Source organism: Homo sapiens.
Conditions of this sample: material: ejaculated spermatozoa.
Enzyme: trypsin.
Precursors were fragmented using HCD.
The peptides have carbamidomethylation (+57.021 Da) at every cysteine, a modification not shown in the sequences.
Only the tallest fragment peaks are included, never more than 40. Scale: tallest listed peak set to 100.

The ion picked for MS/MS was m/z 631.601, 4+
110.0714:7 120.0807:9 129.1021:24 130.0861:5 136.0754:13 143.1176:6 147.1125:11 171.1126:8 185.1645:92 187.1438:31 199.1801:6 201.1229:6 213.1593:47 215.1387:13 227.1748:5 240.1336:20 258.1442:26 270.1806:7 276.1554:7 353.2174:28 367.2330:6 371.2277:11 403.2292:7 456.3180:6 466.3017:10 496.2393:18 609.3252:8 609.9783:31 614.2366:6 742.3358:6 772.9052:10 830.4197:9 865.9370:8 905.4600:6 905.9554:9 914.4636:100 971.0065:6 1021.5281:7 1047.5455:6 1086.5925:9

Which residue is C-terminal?
Lysine, written K.

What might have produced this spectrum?
VILGVTIPADSNEKHLQVIGYEK (confidence 99%)

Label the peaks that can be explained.
914.4636 y16^2+, 185.1645 a2, 213.1593 b2, 609.9783 y16^3+, 187.1438 int TI-28, 258.1442 y2-18, 129.1021 y1-18, 496.2393 y4, 215.1387 int TI, 136.0754 immonium Y, 371.2277 int LGVT, 147.1125 y1, 772.9052 y13^2+, 905.9554 y16-17^2+, 1086.5925 y9, 830.4197 y14^2+, 865.9370 y15^2+, 171.1126 int LG, 609.3252 y5, 1021.5281 y18^2+, 270.1806 int LGV, 110.0714 immonium H, 276.1554 y2, 971.0065 y17^2+, 199.1801 int IL-28, 905.4600 y16-18^2+, 201.1229 int VT, 614.2366 int PADSNE, 143.1176 int LG-28, 130.0861 y1-17, 227.1748 int IL

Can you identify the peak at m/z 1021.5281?
What appears at m/z 1021.5281 is y18^2+, namely the last 18 residues (TIPADSNEKHLQVIGYEK), charge 2+.

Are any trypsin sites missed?
Yes: after K14 (1 in all).